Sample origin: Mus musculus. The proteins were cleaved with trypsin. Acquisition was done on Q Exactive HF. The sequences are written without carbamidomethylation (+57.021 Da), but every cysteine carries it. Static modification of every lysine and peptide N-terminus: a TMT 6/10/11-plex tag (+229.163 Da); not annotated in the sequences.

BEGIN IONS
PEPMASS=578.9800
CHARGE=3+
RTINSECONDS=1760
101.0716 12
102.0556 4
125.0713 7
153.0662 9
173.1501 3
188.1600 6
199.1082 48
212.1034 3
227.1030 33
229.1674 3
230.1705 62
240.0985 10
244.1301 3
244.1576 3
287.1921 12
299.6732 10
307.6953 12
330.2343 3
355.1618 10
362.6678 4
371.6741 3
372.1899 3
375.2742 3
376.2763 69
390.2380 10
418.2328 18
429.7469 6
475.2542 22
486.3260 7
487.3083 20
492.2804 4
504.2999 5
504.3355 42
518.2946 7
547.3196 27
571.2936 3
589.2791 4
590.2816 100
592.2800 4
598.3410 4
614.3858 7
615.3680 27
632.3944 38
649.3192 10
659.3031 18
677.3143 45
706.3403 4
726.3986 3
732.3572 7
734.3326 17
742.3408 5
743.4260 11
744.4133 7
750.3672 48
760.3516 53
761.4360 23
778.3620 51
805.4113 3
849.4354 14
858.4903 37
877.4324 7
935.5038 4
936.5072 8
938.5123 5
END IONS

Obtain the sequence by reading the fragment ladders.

At charge 3+, a precursor m/z of 578.9800 gives a neutral mass of 1733.918 Da.

y series, reading in from the C-terminus, initial value water plus a proton (19.018):
y1 376.2763: +357.2585 = K(+229.16)
y2 504.3355: +128.0592 = Q
y3 632.3944: +128.0589 = Q
y4 761.4360: +129.0416 = E
y5 858.4903: +97.0543 = P
Delta (MH+ - last y): 876.44 = residues left unassigned

Beginning at a proton (1.007), read the b ions from the N-terminus:
b1 287.1921: +286.1848 = G with the terminal +229.16
b2 418.2328: +131.0407 = M
b3 475.2542: +57.0214 = G
b4 590.2816: +115.0274 = D
b5 677.3143: +87.0327 = S
b6 778.3620: +101.0477 = T
b7 877.4324: +99.0704 = V

The matched peptide reads GMGDSTVPEQQK and has a calculated mass of 1733.902 Da.

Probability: 99%
Identified fragments: 101.0716 -> imm. Q, 102.0556 -> imm. E, 199.1082 -> int. PE-CO, 227.1030 -> int. PE, 230.1705 -> cleaved tag, 244.1576 -> y2-NH3²⁺, 287.1921 -> b1, 355.1618 -> int. PEQ, 376.2763 -> y1, 390.2380 -> a2, 418.2328 -> b2, 429.7469 -> y5²⁺, 475.2542 -> b3, 486.3260 -> y2-H2O, 487.3083 -> y2-NH3, 504.3355 -> y2, 590.2816 -> b4, 614.3858 -> y3-H2O, 615.3680 -> y3-NH3, 632.3944 -> y3, 649.3192 -> a5, 659.3031 -> b5-H2O, 677.3143 -> b5, 743.4260 -> y4-H2O, 744.4133 -> y4-NH3, 750.3672 -> a6, 760.3516 -> b6-H2O, 761.4360 -> y4, 778.3620 -> b6, 849.4354 -> a7, 858.4903 -> y5, 877.4324 -> b7